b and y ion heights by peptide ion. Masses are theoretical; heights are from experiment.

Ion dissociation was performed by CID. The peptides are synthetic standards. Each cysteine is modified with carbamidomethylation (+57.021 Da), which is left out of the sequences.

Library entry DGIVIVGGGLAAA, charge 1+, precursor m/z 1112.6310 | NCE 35
498.29	2	b_5
516.28	2	y_7
597.36	4	b_6
615.35	4	y_8
654.38	2	b_7
711.40	3	b_8
728.43	3	y_9
768.43	7	b_9
827.50	2	y_10
881.51	30	b_10
952.55	61	b_11
1023.58	100	b_12

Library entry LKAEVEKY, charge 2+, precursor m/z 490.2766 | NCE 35
182.08	10	y_1
242.19	21	b_2
310.18	11	y_2
313.22	4	b_3
399.74	7	b_7(2+)
433.73	27	y_7(2+)
439.22	6	y_3
442.27	7	b_4
538.29	15	y_4
541.33	6	b_5
667.33	13	y_5
670.38	18	b_6
738.37	100	y_6
798.47	20	b_7
866.46	4	y_7

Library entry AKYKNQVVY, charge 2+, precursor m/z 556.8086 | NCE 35
182.08	10	y_1
200.14	10	b_2
281.15	26	y_2
363.20	7	b_3
367.20	2	b_6(2+)
380.22	2	y_3
416.74	24	b_7(2+)
457.24	9	y_7(2+)
466.27	100	b_8(2+)
491.30	8	b_4
508.28	1	y_4
521.29	5	y_8(2+)
605.34	3	b_5
622.32	3	y_5
733.40	11	b_6
750.41	8	y_6
832.47	53	b_7
913.48	43	y_7
931.54	14	b_8

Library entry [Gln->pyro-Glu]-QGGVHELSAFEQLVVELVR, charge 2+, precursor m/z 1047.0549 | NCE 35
387.27	8	y_3
462.21	39	b_5
516.31	15	y_4
591.25	65	b_6
615.38	26	y_5
616.36	4	y_10(2+)
690.33	3	b_13(2+)
704.34	46	b_7
714.45	21	y_6
739.87	3	b_14(2+)
789.40	1	b_15(2+)
791.37	14	b_8
816.45	2	y_14(2+)
827.53	18	y_7
862.41	13	b_9
884.98	37	y_15(2+)
934.52	1	y_16(2+)
955.59	27	y_8
963.03	2	y_17(2+)
991.54	3	y_18(2+)
1009.47	20	b_10
1084.64	39	y_9
1138.52	18	b_11
1231.70	59	y_10
1266.57	16	b_12
1302.74	49	y_11
1379.66	19	b_13
1389.77	100	y_12
1478.73	22	b_14
1502.86	59	y_13
1577.80	12	b_15
1631.90	29	y_14
1706.84	7	b_16
1819.92	3	b_17
1918.99	5	b_18

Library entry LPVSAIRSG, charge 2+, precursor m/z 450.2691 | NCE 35
211.14	14	b_2
310.21	9	b_3
319.17	5	y_3
345.20	6	y_7(2+)
369.24	6	b_7(2+)
393.73	100	y_8(2+)
397.24	3	b_4
412.75	2	b_8(2+)
432.26	17	y_4
468.28	4	b_5
503.29	15	y_5
581.37	2	b_6
590.33	53	y_6
689.39	32	y_7
786.45	7	y_8

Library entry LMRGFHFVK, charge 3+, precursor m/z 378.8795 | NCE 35
147.11	23	y_1
229.63	2	b_4(2+)
245.13	2	b_2
246.18	13	y_2
265.66	24	y_4(2+)
303.17	2	b_5(2+)
339.19	2	y_5(2+)
367.70	21	y_6(2+)
371.69	100	b_6(2+)
393.25	65	y_3
401.23	2	b_3
445.23	91	b_7(2+)
445.75	93	y_7(2+)
458.25	2	b_4
494.76	86	b_8(2+)
511.27	74	y_8(2+)
530.31	16	y_4
605.32	18	b_5
742.38	11	b_6
889.45	2	b_7

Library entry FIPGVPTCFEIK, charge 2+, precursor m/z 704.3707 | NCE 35
514.30	46	b_5
894.44	100	y_7
1147.58	46	y_10
1148.54	8	b_10